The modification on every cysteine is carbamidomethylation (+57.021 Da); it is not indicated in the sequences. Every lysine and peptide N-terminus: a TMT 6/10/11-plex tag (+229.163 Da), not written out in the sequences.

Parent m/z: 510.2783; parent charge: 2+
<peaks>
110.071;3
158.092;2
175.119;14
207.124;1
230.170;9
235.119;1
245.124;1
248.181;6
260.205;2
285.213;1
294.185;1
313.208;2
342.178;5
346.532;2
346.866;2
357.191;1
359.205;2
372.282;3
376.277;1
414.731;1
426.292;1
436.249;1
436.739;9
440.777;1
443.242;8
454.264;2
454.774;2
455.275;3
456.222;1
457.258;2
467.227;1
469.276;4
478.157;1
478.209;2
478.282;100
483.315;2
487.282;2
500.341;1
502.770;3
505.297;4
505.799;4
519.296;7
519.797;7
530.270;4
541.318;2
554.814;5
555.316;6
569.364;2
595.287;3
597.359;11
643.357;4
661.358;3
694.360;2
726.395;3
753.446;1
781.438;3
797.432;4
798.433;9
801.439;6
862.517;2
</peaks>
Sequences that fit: {"M[Oxidation]LGNPSR": 0.90}
Modifications: oxidation on M1 | Molecular formula: C39[13C]4H75N12[15N]O13S | Precursor mass error: -1.2 ppm | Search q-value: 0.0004 | Observed mass: 1018.542 Da | Stretches of unproven order: G3-N4, P5-S6
Assignments: {"y(1)-17": 158.092, "y(1)": 175.119, "tag ion": 230.170, "y(2)-17": 245.124, "y(3)-17": 342.178, "y(3)": 359.205, "b(2)-64": 426.292, "y(4)-17": 456.222, "parent-64^2": 478.282, "b(3)-64": 483.315, "y(5)": 530.270, "b(4)-64": 597.359, "y(6)": 643.357, "b(4)": 661.358, "b(6)-64": 781.438}

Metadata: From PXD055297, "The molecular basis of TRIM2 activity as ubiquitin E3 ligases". Species listed for the study: Homo sapiens and Mus musculus. Experimental condition: method: TMT isobaric labelling, high pH reversed-phase fractionation, nanoLC-MS/MS DDA; fraction: fraction 11. Digestion enzyme: trypsin. Peptide fragmentation: HCD.